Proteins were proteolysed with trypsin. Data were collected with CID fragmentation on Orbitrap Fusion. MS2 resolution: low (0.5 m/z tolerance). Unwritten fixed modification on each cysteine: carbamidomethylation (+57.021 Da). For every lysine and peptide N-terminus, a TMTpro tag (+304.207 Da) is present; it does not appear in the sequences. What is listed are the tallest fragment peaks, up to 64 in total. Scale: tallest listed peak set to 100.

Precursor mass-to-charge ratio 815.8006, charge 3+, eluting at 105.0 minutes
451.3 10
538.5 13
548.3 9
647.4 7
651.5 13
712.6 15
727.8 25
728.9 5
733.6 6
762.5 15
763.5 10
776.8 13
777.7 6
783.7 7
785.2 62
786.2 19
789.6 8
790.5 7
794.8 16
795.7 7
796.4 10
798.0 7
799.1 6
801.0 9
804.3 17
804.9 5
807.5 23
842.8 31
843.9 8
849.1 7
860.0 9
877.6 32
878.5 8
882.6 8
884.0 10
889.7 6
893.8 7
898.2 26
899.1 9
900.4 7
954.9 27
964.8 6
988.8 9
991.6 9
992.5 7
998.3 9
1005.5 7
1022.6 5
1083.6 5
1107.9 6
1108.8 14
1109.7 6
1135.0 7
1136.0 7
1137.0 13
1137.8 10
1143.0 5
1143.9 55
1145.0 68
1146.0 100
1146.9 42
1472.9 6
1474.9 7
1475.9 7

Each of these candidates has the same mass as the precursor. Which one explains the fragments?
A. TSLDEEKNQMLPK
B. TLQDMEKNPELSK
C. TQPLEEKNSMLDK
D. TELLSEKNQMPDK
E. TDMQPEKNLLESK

It is B, TLQDMEKNPELSK. Counting the matched b and y ions gives 6 for A, 18 for B, 3 for C, 7 for D and 9 for E.

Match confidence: 99%
Fragment ions:
451.3,y1
538.5,y2
647.4,b3
651.5,y3
712.6,y7(2+)
727.8,b7(2+)
762.5,b4
785.2,b8(2+)
842.8,y9(2+)
877.6,y5
878.5,y5 M+1
898.2,b10(2+)
991.6,y6
998.3,b12(2+)
1005.5,b6-17
1022.6,b6